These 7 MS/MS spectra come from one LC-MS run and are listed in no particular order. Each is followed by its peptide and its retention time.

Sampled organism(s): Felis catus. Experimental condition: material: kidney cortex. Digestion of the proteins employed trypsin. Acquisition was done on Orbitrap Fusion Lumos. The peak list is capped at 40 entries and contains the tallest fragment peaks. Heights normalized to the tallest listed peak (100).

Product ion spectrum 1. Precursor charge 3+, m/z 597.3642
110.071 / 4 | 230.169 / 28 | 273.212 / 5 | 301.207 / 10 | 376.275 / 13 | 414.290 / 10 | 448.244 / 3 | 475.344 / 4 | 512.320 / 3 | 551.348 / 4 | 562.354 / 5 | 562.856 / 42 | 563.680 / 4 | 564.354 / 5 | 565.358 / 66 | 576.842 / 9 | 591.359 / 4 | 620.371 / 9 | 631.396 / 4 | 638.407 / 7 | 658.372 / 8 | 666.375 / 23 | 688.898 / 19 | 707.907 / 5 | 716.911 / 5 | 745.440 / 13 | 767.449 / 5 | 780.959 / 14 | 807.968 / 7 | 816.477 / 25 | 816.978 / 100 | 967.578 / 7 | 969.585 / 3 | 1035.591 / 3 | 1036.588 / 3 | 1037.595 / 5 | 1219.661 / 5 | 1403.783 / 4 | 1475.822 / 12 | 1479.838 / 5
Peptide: (+229.16)-AIHDK(+229.16)EYVK(+229.16), very high, 99%
Fragment annotation:
imm(H)	110.071
cleaved tag	230.169
a1	273.212
b1	301.207
y1	376.275
b2	414.290
y2	475.344
b5++	512.320
b3	551.348
y5++	562.856
b6++	576.842
p-H2O+++	591.359
y6++	620.371
y3	638.407
b7++	658.372
b4	666.375
y7++	688.898
b8++	707.907
y8++	745.440
y4	767.449
RT: 27.3 min

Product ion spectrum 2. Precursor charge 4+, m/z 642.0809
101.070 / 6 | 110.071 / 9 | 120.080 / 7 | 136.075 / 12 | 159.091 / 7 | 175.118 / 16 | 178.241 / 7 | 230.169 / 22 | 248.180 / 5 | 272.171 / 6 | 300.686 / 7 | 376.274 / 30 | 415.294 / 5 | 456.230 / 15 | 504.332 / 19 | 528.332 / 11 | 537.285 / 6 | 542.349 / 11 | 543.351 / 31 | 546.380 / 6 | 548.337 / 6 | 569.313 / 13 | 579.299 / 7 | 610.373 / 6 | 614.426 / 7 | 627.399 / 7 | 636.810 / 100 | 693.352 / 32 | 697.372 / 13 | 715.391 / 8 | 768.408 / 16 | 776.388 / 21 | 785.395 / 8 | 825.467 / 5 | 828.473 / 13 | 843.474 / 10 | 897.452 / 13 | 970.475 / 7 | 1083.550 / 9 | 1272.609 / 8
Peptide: (+229.16)-RVDGAEWGGDLPSVEAQLGSHR, very high, 99%
Fragment annotation:
imm(Q)	101.070
imm(H)	110.071
imm(W)	159.091
y1	175.118
cleaved tag	230.169
b3++	300.686
y4	456.230
y5	569.313
b9++	579.299
b10++	636.810
b11++	693.352
y6	697.372
y7	768.408
b13-H2O++	776.388
b13++	785.395
y8	897.452
y10	1083.550
b10	1272.609
RT: 97.6 min

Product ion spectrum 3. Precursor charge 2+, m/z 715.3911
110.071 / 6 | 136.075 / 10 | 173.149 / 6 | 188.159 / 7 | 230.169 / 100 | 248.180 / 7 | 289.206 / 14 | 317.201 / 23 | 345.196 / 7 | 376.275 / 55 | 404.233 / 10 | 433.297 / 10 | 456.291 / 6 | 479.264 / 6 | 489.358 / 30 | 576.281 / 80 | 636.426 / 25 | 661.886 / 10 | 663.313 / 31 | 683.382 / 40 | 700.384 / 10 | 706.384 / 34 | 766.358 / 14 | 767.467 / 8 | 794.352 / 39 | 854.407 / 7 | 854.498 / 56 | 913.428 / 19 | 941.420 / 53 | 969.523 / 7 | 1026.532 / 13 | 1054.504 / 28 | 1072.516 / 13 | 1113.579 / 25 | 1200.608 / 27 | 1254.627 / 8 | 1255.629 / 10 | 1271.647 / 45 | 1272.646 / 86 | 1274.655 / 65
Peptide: (+229.16)-SSGDSMFLK(+229.16), very high, 99%
Fragment annotation:
cleaved tag	230.169
a1	289.206
b1	317.201
y1	376.275
b2	404.233
y2	489.358
b4	576.281
y3	636.426
b5	663.313
p-H2O++	706.384
a6	766.358
y4	767.467
b6	794.352
y5	854.498
a7	913.428
b7	941.420
y6	969.523
b8	1054.504
y8	1113.579
RT: 78.2 min

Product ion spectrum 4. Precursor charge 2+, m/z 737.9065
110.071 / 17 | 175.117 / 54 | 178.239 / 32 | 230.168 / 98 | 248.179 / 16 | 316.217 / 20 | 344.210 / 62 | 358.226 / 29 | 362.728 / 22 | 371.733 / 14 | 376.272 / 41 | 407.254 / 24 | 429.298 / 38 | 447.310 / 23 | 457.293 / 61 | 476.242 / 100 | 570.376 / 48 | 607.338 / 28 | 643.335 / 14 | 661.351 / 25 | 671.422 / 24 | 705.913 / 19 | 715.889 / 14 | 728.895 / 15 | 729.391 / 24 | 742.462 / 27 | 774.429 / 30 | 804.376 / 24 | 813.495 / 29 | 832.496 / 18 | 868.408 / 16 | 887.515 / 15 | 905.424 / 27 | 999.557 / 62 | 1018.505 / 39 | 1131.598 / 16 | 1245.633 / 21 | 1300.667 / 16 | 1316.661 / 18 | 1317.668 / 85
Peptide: (+229.16)-NLLTAAADATER, very high, 99%
Fragment annotation:
y1	175.117
cleaved tag	230.168
a1	316.217
b1	344.210
a2	429.298
b2	457.293
y4	476.242
b3	570.376
b4	671.422
p-H2O++	728.895
p-NH3++	729.391
b5	742.462
y8	804.376
b6	813.495
y9	905.424
b8	999.557
y10	1018.505
y11	1131.598
RT: 91.1 min

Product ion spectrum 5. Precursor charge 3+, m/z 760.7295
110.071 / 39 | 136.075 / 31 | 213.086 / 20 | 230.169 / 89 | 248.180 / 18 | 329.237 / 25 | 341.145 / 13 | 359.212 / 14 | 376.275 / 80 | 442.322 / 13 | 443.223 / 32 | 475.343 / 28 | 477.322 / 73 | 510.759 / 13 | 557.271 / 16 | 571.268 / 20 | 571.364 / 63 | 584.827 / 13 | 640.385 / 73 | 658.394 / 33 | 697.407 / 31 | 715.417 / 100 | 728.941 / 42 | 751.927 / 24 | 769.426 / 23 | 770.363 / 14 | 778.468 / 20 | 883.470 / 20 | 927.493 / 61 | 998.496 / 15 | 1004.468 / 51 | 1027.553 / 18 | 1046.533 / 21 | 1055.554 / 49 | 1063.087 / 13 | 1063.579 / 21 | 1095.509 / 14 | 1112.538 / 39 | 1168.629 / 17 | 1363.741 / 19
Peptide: (+229.16)-VIESGPDQLNDNEYTK(+229.16), very high, 99%
Fragment annotation:
imm(Y)	136.075
PD internal	213.086
cleaved tag	230.169
b1	329.237
PDQ internal	341.145
y1	376.275
b2	442.322
y2	477.322
b3	571.364
y3	640.385
b4	658.394
b5-H2O	697.407
b5	715.417
y4	769.426
y5	883.470
b7	927.493
y6	998.496
a8	1027.553
b8	1055.554
y7-NH3	1095.509
y7	1112.538
b9	1168.629
RT: 90.9 min

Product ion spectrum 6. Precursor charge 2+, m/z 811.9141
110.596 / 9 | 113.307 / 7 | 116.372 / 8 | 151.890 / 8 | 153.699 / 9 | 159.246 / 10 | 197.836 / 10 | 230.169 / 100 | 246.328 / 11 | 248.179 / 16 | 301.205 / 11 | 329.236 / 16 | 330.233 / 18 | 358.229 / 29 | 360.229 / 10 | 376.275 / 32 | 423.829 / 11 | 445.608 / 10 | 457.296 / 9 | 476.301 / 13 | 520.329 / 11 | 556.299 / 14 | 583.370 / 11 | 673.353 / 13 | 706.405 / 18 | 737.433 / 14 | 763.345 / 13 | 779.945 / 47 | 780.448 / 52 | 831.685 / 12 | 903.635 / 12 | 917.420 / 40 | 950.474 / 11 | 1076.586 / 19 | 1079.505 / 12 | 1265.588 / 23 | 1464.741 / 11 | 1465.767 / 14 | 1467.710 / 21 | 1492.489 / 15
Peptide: (+229.16)-QWEEDWGSK(+229.16), very high, 99%
Fragment annotation:
cleaved tag	230.169
a1	330.233
b1	358.229
y1	376.275
y3	520.329
b3	673.353
y4	706.405
b5	917.420
y6	950.474
y7	1079.505
y8	1265.588
RT: 93.0 min

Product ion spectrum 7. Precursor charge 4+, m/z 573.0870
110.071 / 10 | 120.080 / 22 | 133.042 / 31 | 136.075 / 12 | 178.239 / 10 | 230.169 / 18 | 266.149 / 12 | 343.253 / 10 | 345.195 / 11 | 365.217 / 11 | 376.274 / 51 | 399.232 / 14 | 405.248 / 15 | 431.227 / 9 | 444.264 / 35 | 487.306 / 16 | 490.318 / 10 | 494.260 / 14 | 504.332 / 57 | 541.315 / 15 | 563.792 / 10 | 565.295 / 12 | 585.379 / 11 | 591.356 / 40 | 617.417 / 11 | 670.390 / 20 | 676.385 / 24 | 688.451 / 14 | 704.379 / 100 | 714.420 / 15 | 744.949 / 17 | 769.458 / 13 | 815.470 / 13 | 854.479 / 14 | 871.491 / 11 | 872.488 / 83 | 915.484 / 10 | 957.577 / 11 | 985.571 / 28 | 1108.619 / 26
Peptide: (+229.16)-DVPYPPPLPPAVEAIQK(+229.16), very high, 99%
Fragment annotation:
imm(Y)	136.075
cleaved tag	230.169
PPA internal	266.149
b1	345.195
PPAV internal	365.217
y1	376.274
PPPL internal	405.248
b2	444.264
y2-NH3	487.306
PPAVE internal	494.260
y2	504.332
b3	541.315
PPAVEA internal	565.295
y9++	591.356
y3	617.417
a4	676.385
y4	688.451
b4	704.379
y12++	744.949
b8	1108.619
RT: 143.5 min